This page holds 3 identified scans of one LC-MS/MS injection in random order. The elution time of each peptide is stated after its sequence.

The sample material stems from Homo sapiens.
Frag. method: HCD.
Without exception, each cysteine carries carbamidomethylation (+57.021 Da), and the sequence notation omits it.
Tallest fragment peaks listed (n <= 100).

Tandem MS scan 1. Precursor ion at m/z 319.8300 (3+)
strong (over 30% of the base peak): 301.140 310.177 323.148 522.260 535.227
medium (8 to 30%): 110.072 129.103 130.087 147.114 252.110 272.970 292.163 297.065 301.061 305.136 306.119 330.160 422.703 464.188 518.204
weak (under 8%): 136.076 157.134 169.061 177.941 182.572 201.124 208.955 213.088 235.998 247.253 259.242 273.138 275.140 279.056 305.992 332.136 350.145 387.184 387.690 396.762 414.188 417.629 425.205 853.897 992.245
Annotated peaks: 147.114 (y1 +K) | 310.177 (y2 +Y) | 425.205 (y3 +D) | 522.260 (y4 +P) | 330.160 (y5++ +H) | 387.184 (y6++ +N) | 422.703 (y7++ +A) | 129.103 (y1-H2O) | 130.087 (y1-NH3) | 414.188 (y7-NH3++) | 157.134 (a2) | 213.088 (internal PD) | 252.110 (internal NH) | 323.148 (internal ANH) | 350.145 (internal HPD) | 464.188 (internal NHPD) | 110.072 (imm H) | 136.076 (imm Y)
Likeliest peptide: IANHPDYK, 0.90
Retention time: 22.8 min

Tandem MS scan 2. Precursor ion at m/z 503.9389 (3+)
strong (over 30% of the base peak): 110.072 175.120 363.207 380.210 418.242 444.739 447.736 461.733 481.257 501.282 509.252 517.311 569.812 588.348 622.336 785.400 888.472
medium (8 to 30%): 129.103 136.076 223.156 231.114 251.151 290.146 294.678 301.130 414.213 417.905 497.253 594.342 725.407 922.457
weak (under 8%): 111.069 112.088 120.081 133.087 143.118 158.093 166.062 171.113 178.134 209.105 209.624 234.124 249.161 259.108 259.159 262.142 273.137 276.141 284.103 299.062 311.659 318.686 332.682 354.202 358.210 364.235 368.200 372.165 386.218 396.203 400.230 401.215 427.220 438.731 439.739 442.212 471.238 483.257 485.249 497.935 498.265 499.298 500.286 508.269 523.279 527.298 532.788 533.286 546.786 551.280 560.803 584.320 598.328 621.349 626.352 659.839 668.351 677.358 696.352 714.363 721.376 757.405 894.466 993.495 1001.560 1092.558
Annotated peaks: 175.120 (y1 +R) | 290.146 (y2 +D) | 418.242 (y3 +K) | 209.624 (y3++) | 517.311 (y4 +V) | 259.159 (y4++) | 588.348 (y5 +A) | 294.678 (y5++) | 725.407 (y6 +H) | 363.207 (y6++) | 888.472 (y7 +Y) | 444.739 (y7++) | 1001.560 (y8 +I) | 501.282 (y8++) | 569.812 (y9++ +H) | 380.210 (y9+++) | 626.352 (y10++ +L) | 417.905 (y10+++) | 259.108 (b2 +(pyro)-QF) | 509.252 (b4 +LH) | 622.336 (b5 +I) | 785.400 (b6 +Y) | 922.457 (b7 +H) | 461.733 (b7++) | 993.495 (b8 +A) | 497.253 (b8++) | 1092.558 (b9 +V) | 546.786 (b9++) | 668.351 (b11++ +KD) | 158.093 (y1-NH3) | 400.230 (y3-H2O) | 401.215 (y3-NH3) | 499.298 (y4-H2O) | 500.286 (y4-NH3) | 354.202 (y6-H2O++) | 560.803 (y9-H2O++) | 659.839 (b11-NH3++) | 231.114 (a2) | 481.257 (a4) | 594.342 (a5) | 757.405 (a6) | 894.466 (a7) | 497.935 (prec-H2O+++) | 498.265 (prec-NH3+++) | 143.118 (internal AV-CO) | 171.113 (internal AV) | 209.105 (internal HA) | 223.156 (internal LH-CO) | 251.151 (internal LH) | 273.137 (internal YH-CO) | 301.130 (internal YH) | 364.235 (internal LHI) | 372.165 (internal YHA) | 414.213 (internal HIY) | 471.238 (internal YHAV) | 485.249 (internal IYHA) | 527.298 (internal LHIY) | 110.072 (imm H) | 112.088 (imm R-NH3) | 120.081 (imm F) | 136.076 (imm Y)
Likeliest peptide: (pyro)-QFLHIYHAVKDR, 0.99
Retention time: 43.5 min

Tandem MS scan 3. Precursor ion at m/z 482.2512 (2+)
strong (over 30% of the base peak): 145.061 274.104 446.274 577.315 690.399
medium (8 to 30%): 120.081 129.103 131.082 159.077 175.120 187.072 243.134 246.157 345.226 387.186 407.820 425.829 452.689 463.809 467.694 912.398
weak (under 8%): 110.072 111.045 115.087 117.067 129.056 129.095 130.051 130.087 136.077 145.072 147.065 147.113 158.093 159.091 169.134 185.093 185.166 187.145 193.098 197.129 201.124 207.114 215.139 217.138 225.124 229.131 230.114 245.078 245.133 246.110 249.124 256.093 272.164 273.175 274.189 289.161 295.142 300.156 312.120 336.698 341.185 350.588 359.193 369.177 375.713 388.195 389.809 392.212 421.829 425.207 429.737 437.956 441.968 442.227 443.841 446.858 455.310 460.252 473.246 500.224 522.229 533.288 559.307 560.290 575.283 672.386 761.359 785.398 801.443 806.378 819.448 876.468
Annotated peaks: 175.120 (y1 +R) | 246.157 (y2 +A) | 345.226 (y3 +V) | 446.274 (y4 +T) | 577.315 (y5 +M) | 289.161 (y5++) | 690.399 (y6 +L) | 819.448 (y7 +E) | 876.468 (y8 +G) | 145.061 (b2 +SG) | 274.104 (b3 +E) | 387.186 (b4 +L) | 158.093 (y1-NH3) | 229.131 (y2-NH3) | 559.307 (y5-H2O) | 560.290 (y5-NH3) | 672.386 (y6-H2O) | 336.698 (y6-H2O++) | 256.093 (b3-H2O) | 369.177 (b4-H2O) | 500.224 (b5-H2O) | 117.067 (a2) | 246.110 (a3) | 359.193 (a4) | 473.246 (prec-H2O++) | 159.077 (internal GE-CO) | 187.072 (internal GE) | 201.124 (internal TV) | 215.139 (internal EL-CO) | 217.138 (internal LM-CO) | 225.124 (internal EL-H2O) | 243.134 (internal EL) | 245.133 (internal LM) | 272.164 (internal TVA) | 300.156 (internal GEL)
Likeliest peptide: SGELMTVAR, 0.99
Retention time: 33.2 min